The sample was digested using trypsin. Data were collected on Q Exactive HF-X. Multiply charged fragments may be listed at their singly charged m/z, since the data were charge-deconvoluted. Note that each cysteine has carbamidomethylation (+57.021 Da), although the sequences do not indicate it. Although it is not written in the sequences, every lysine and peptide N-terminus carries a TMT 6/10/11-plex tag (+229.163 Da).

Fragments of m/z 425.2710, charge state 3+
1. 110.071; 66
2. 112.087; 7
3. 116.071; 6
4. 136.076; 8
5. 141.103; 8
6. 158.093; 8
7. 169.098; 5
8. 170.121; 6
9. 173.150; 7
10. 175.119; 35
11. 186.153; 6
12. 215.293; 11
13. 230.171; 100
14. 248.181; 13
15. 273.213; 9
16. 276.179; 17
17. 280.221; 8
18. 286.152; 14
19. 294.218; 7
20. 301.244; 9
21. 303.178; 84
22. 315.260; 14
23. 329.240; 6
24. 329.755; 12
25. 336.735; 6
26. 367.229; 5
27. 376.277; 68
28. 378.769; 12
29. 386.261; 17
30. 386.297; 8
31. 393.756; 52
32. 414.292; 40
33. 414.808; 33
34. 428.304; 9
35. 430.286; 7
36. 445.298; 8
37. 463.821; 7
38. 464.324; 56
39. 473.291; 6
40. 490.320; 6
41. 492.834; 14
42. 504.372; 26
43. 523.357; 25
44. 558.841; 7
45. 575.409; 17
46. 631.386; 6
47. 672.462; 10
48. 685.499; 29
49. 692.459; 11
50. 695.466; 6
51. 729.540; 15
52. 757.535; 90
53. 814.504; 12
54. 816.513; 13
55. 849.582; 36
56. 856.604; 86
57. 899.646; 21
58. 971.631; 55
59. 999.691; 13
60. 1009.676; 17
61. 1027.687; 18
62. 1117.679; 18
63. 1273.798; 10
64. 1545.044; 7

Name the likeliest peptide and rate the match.
VGLKDQR
Confidence: fairly confident, 95%

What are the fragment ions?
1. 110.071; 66 ?
2. 112.087; 7 R-NH3 immonium
3. 116.071; 6 ?
4. 136.076; 8 ?
5. 141.103; 8 ?
6. 158.093; 8 y1-NH3
7. 169.098; 5 ?
8. 170.121; 6 ?
9. 173.150; 7 ?
10. 175.119; 35 y1
11. 186.153; 6 ?
12. 215.293; 11 ?
13. 230.171; 100 cleaved tag
14. 248.181; 13 ?
15. 273.213; 9 ?
16. 276.179; 17 ?
17. 280.221; 8 ?
18. 286.152; 14 y2-NH3
19. 294.218; 7 ?
20. 301.244; 9 a1
21. 303.178; 84 y2
22. 315.260; 14 ?
23. 329.240; 6 b1
24. 329.755; 12 ?
25. 336.735; 6 ?
26. 367.229; 5 ?
27. 376.277; 68 ?
28. 378.769; 12 ?
29. 386.261; 17 b2
30. 386.297; 8 ?
31. 393.756; 52 ?
32. 414.292; 40 ?
33. 414.808; 33 ?
34. 428.304; 9 ?
35. 430.286; 7 ?
36. 445.298; 8 ?
37. 463.821; 7 ?
38. 464.324; 56 ?
39. 473.291; 6 y6++
40. 490.320; 6 ?
41. 492.834; 14 ?
42. 504.372; 26 ?
43. 523.357; 25 ?
44. 558.841; 7 ?
45. 575.409; 17 ?
46. 631.386; 6 ?
47. 672.462; 10 ?
48. 685.499; 29 ?
49. 692.459; 11 ?
50. 695.466; 6 ?
51. 729.540; 15 ?
52. 757.535; 90 ?
53. 814.504; 12 ?
54. 816.513; 13 ?
55. 849.582; 36 ?
56. 856.604; 86 b4
57. 899.646; 21 ?
58. 971.631; 55 b5
59. 999.691; 13 ?
60. 1009.676; 17 ?
61. 1027.687; 18 ?
62. 1117.679; 18 ?
63. 1273.798; 10 prec
64. 1545.044; 7 ?

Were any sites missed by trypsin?
missed=1; after K4.

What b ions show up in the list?
b1, b2, b4 and b5.

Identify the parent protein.
Chromosome transmission fidelity protein 18 homolog (CHTF18, Q8WVB6), residues 577 to 583.